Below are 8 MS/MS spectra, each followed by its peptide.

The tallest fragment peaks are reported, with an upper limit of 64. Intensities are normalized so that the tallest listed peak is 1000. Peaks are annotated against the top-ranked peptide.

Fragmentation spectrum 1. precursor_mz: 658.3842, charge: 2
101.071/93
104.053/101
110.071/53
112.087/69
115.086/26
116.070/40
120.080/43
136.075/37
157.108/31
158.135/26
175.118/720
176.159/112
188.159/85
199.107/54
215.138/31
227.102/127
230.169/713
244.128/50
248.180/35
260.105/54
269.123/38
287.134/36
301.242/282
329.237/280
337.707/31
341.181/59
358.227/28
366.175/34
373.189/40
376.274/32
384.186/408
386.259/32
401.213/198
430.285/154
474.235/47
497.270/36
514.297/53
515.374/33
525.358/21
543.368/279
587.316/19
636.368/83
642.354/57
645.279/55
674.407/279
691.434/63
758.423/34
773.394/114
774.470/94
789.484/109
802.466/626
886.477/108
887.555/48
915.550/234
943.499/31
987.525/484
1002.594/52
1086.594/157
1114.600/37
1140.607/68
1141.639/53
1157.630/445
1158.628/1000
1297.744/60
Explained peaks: 175.118 = y1 +R, 401.213 = y3 +PE, 514.297 = y4 +I, 642.354 = y5 +Q, 773.394 = y6 +M, 886.477 = y7 +L, 987.525 = y8 +T, 329.237 = b1 +[+229.1629]-V, 430.285 = b2 +T, 543.368 = b3 +L, 674.407 = b4 +M, 802.466 = b5 +Q, 915.550 = b6 +I, 1141.639 = b8 +PE, 157.108 = y1-H2O, 287.134 = y2-NH3, 384.186 = y3-NH3, 497.270 = y4-NH3, 525.358 = b3-H2O, 301.242 = a1, 515.374 = a3, 774.470 = a5, 887.555 = a6, 199.107 = internal-PE-CO, 215.138 = internal-TL, 227.102 = internal-PE, 260.105 = internal-MQ, 373.189 = internal-LMQ, 474.235 = internal-TLMQ, 101.071 = imm. Q, 104.053 = imm. M, 112.087 = imm. R-NH3, 230.169 = tag ion
Proposed peptide: [+229.1629]-VTLMQIPER (confidence 0.99)

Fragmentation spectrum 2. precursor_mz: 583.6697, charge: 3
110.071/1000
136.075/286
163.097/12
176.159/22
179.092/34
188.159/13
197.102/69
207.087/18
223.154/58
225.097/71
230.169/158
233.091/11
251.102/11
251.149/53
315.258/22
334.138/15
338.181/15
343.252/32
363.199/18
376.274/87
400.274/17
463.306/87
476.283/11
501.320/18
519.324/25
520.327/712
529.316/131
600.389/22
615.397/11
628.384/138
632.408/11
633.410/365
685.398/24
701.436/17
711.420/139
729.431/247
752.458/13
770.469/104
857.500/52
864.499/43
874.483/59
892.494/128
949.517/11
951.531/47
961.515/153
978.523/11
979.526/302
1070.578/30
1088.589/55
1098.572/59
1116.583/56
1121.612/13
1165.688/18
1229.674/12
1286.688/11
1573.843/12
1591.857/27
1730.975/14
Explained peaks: 376.274 = y1 +K[+229.1629], 463.306 = y2 +S, 520.327 = y3 +G, 633.410 = y4 +L, 770.469 = y5 +H, 857.500 = y6 +S, 1121.612 = y8 +TY, 343.252 = b1 +[+229.1629]-L, 400.274 = b2 +G, 529.316 = b3 +E, 628.384 = b4 +V, 729.431 = b5 +T, 892.494 = b6 +Y, 979.526 = b7 +S, 1116.583 = b8 +H, 1229.674 = b9 +L, 1286.688 = b10 +G, 223.154 = y2-H2O++, 615.397 = y4-H2O, 752.458 = y5-H2O, 711.420 = b5-H2O, 874.483 = b6-H2O, 961.515 = b7-H2O, 1098.572 = b8-H2O, 315.258 = a1, 501.320 = a3, 600.389 = a4, 701.436 = a5, 864.499 = a6, 951.531 = a7, 1088.589 = a8, 197.102 = internal-SH-CO, 207.087 = internal-SH-H2O, 225.097 = internal-SH, 233.091 = internal-YS-H2O, 251.102 = internal-YS, 251.149 = internal-HL, 338.181 = internal-SHL, 110.071 = imm. H, 136.075 = imm. Y, 230.169 = tag ion
Proposed peptide: [+229.1629]-LGEVTYSHLGSK[+229.1629] (confidence 0.99)

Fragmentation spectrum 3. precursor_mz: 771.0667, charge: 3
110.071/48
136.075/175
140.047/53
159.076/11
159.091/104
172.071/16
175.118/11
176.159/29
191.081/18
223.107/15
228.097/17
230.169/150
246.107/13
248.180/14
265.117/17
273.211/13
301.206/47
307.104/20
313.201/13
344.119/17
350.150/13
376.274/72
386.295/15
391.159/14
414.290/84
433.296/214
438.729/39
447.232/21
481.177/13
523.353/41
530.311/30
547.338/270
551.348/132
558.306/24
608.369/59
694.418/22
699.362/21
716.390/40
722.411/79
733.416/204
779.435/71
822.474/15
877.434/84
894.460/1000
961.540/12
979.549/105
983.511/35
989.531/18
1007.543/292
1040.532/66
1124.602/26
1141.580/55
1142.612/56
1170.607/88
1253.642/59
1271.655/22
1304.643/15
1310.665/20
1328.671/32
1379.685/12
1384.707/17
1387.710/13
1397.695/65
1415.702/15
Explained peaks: 376.274 = y1 +K[+229.1629], 433.296 = y2 +G, 547.338 = y3 +N, 733.416 = y4 +W, 983.511 = y6 +SY, 1040.532 = y7 +G, 1141.580 = y8 +T, 1304.643 = y9 +Y, 301.206 = b1 +[+229.1629]-A, 414.290 = b2 +L, 551.348 = b3 +H, 608.369 = b4 +G, 722.411 = b5 +N, 779.435 = b6 +G, 894.460 = b7 +D, 1007.543 = b8 +L, 1170.607 = b9 +Y, 1271.655 = b10 +T, 1328.671 = b11 +G, 1415.702 = b12 +S, 530.311 = y3-NH3, 716.390 = y4-NH3, 877.434 = b7-NH3, 438.729 = b7-H2O++, 989.531 = b8-H2O, 1253.642 = b10-H2O, 1310.665 = b11-H2O, 1397.695 = b12-H2O, 273.211 = a1, 386.295 = a2, 523.353 = a3, 694.418 = a5, 979.549 = a8, 1142.612 = a9, 1387.710 = a12, 159.076 = internal-TG, 172.071 = internal-GN, 228.097 = internal-TGS-H2O, 246.107 = internal-TGS, 265.117 = internal-YT, 344.119 = internal-GNGD, 350.150 = internal-YW, 110.071 = imm. H, 136.075 = imm. Y, 159.091 = imm. W, 230.169 = tag ion
Proposed peptide: [+229.1629]-ALHGNGDLYTGSYWNGK[+229.1629] (confidence 0.99)

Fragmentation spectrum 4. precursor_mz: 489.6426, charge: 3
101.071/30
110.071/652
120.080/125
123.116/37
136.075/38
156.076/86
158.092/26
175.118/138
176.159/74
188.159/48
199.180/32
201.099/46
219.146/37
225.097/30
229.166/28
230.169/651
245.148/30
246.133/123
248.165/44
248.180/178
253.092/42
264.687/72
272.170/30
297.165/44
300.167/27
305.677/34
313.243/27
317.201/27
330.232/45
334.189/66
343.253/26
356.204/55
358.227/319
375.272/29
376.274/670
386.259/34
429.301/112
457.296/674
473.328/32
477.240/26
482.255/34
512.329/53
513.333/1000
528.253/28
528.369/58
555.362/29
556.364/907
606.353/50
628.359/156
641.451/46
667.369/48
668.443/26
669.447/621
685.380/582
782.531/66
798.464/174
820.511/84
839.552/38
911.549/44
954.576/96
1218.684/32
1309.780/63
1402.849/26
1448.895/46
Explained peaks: 376.274 = y1 +K[+229.1629], 513.333 = y2 +H, 628.359 = y3 +D, 685.380 = y4 +G, 798.464 = y5 +I, 911.549 = y6 +L, 358.227 = b1 +[+229.1629]-Q, 457.296 = b2 +V, 556.364 = b3 +V, 669.447 = b4 +L, 782.531 = b5 +I, 839.552 = b6 +G, 954.576 = b7 +D, 305.677 = y3-H2O++, 667.369 = y4-H2O, 334.189 = y4-H2O++, 330.232 = a1, 429.301 = a2, 528.369 = a3, 641.451 = a4, 225.097 = internal-DH-CO, 253.092 = internal-DH, 101.071 = imm. Q, 110.071 = imm. H, 230.169 = tag ion
Proposed peptide: [+229.1629]-QVVLIGDHK[+229.1629] (confidence 0.99)

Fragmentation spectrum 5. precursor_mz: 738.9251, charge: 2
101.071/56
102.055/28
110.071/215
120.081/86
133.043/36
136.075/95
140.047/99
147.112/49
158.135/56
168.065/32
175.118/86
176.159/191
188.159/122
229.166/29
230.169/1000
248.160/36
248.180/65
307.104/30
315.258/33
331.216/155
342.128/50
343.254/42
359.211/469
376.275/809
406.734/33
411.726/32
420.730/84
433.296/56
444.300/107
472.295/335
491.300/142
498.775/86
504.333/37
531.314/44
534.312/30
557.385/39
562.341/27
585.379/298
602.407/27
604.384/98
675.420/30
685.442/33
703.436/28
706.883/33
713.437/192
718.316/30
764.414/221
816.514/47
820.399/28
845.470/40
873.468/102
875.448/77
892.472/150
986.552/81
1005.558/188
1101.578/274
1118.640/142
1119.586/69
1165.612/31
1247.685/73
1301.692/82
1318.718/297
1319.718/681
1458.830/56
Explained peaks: 376.275 = y1 +K[+229.1629], 491.300 = y2 +D, 604.384 = y3 +L, 764.414 = y4 +C[+57.0215], 892.472 = y5 +Q, 1005.558 = y6 +L, 1118.640 = y7 +L, 359.211 = b1 +[+229.1629]-E, 472.295 = b2 +L, 585.379 = b3 +L, 713.437 = b4 +Q, 873.468 = b5 +C[+57.0215], 986.552 = b6 +L, 1101.578 = b7 +D, 875.448 = y5-NH3, 331.216 = a1, 444.300 = a2, 557.385 = a3, 685.442 = a4, 845.470 = a5, 101.071 = imm. Q, 102.055 = imm. E, 133.043 = imm. C(cam), 230.169 = tag ion
Proposed peptide: [+229.1629]-ELLQC[+57.0215]LDK[+229.1629] (confidence 0.99)

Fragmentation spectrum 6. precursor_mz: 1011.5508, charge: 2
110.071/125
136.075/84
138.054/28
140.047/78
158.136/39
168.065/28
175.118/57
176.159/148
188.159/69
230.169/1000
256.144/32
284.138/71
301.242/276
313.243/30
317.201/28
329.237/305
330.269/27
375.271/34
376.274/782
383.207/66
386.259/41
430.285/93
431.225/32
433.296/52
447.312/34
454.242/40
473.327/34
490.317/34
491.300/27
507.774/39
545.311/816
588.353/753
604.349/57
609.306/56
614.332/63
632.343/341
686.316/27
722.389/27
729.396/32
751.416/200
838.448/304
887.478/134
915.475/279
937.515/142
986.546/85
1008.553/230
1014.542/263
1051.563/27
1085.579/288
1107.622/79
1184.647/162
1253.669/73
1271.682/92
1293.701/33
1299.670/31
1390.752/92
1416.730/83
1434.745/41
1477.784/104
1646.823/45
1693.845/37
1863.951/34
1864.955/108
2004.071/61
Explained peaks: 376.274 = y1 +K[+229.1629], 491.300 = y2 +D, 588.353 = y3 +P, 751.416 = y4 +Y, 838.448 = y5 +S, 937.515 = y6 +V, 1008.553 = y7 +A, 1107.622 = y8 +V, 1293.701 = y9 +W, 1390.752 = y10 +P, 1477.784 = y11 +S, 1693.845 = y13 +TD, 329.237 = b1 +[+229.1629]-V, 430.285 = b2 +T, 545.311 = b3 +D, 632.343 = b4 +S, 729.396 = b5 +P, 915.475 = b6 +W, 1014.542 = b7 +V, 1085.579 = b8 +A, 1184.647 = b9 +V, 1271.682 = b10 +S, 1434.745 = b11 +Y, 1646.823 = b13 +PD, 614.332 = b4-H2O, 1253.669 = b10-H2O, 1416.730 = b11-H2O, 301.242 = a1, 604.349 = a4, 887.478 = a6, 986.546 = a7, 256.144 = internal-PW-CO, 284.138 = internal-PW, 383.207 = internal-PWV, 454.242 = internal-PWVA, 136.075 = imm. Y, 230.169 = tag ion
Proposed peptide: [+229.1629]-VTDSPWVAVSYPDK[+229.1629] (confidence 0.99)

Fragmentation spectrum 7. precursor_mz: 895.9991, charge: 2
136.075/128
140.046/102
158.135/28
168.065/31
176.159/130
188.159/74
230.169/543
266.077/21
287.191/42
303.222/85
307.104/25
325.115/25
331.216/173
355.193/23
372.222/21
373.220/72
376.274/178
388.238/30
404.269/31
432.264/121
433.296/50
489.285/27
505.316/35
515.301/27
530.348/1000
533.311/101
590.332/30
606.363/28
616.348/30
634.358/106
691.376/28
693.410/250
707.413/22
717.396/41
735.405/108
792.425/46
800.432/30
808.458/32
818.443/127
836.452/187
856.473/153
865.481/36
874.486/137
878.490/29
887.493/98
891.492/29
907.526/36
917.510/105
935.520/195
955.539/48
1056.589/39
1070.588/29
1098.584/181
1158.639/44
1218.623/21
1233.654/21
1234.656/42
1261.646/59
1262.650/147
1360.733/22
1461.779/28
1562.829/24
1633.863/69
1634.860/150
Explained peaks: 376.274 = y1 +K[+229.1629], 433.296 = y2 +G, 530.348 = y3 +P, 693.410 = y4 +Y, 856.473 = y5 +Y, 955.539 = y6 +V, 1056.589 = y7 +T, 331.216 = b1 +[+229.1629]-T, 432.264 = b2 +T, 533.311 = b3 +T, 634.358 = b4 +T, 735.405 = b5 +T, 836.452 = b6 +T, 935.520 = b7 +V, 1098.584 = b8 +Y, 1261.646 = b9 +Y, 515.301 = b3-H2O, 616.348 = b4-H2O, 717.396 = b5-H2O, 818.443 = b6-H2O, 917.510 = b7-H2O, 303.222 = a1, 404.269 = a2, 505.316 = a3, 606.363 = a4, 707.413 = a5, 808.458 = a6, 907.526 = a7, 1070.588 = a8, 1233.654 = a9, 136.075 = imm. Y, 230.169 = tag ion
Proposed peptide: [+229.1629]-TTTTTTVYYPGK[+229.1629] (confidence 0.99)

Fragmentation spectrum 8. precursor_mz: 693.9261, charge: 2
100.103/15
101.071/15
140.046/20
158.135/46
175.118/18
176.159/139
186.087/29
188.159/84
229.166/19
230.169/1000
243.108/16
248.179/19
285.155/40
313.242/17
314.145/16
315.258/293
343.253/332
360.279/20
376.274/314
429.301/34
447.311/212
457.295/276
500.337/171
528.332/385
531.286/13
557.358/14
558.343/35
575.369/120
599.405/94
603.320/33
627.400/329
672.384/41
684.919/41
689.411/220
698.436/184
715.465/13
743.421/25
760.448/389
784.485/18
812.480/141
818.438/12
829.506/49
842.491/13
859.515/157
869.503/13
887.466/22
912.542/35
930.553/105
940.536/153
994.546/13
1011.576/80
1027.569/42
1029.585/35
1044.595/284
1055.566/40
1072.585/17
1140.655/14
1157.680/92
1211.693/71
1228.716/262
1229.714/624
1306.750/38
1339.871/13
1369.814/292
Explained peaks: 376.274 = y1 +K[+229.1629], 447.311 = y2 +A, 575.369 = y3 +Q, 689.411 = y4 +N, 760.448 = y5 +A, 859.515 = y6 +V, 930.553 = y7 +A, 1044.595 = y8 +N, 343.253 = b1 +[+229.1629]-I, 457.295 = b2 +N, 528.332 = b3 +A, 627.400 = b4 +V, 698.436 = b5 +A, 812.480 = b6 +N, 940.536 = b7 +Q, 1011.576 = b8 +A, 557.358 = y3-H2O, 558.343 = y3-NH3, 672.384 = y4-NH3, 743.421 = y5-NH3, 842.491 = y6-NH3, 1027.569 = y8-NH3, 994.546 = b8-NH3, 315.258 = a1, 429.301 = a2, 500.337 = a3, 599.405 = a4, 784.485 = a6, 912.542 = a7, 684.919 = parent-H2O++, 186.087 = internal-NA, 243.108 = internal-NQ, 285.155 = internal-NAV, 314.145 = internal-ANQ, 101.071 = imm. Q, 230.169 = tag ion
Proposed peptide: [+229.1629]-INAVANQAK[+229.1629] (confidence 0.99)

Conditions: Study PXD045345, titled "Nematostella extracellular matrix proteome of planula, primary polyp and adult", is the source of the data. Sample organism: Nematostella vectensis. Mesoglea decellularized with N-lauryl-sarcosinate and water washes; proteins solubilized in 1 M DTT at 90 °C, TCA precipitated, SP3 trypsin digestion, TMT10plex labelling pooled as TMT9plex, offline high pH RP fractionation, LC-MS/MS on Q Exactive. Digestion was done with trypsin. Which instrument? Q Exactive.